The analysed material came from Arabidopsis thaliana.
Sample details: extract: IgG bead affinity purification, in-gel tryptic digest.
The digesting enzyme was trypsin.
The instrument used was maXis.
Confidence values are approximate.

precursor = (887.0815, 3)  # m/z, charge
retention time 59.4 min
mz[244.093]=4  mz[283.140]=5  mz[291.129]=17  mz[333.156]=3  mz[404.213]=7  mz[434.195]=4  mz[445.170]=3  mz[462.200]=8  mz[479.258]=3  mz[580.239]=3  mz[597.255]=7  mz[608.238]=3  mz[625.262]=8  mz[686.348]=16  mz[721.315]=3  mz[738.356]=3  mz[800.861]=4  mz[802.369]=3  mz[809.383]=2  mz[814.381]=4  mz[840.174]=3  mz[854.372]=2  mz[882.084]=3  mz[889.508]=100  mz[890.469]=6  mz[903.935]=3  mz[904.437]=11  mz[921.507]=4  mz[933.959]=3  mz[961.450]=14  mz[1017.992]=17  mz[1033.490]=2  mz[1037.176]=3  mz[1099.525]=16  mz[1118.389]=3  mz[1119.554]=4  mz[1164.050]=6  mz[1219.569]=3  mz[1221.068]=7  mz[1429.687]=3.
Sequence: AFNEYLDPLASSHFTTEGEVEFR [0.90]
Modified residues: none
Molecular formula: C120H171N29O40
Precursor mass error: -0.4 ppm
Share of listed intensity explained: 29%
Bond coverage: 6 of 22
Measured neutral mass: 2658.223 Da
Residues whose order the peaks leave open: A1-F2, P8-R23
Fragment ions:
333.156 → b3
445.170 → b4-NH3
462.200 → b4
608.238 → b5-NH3
625.262 → b5
721.315 → b6-NH3
814.381 → y21^3
903.935 → y16^2
961.450 → y17^2
1017.992 → y18^2
1099.525 → y19^2
1164.050 → y20^2
1221.068 → y21^2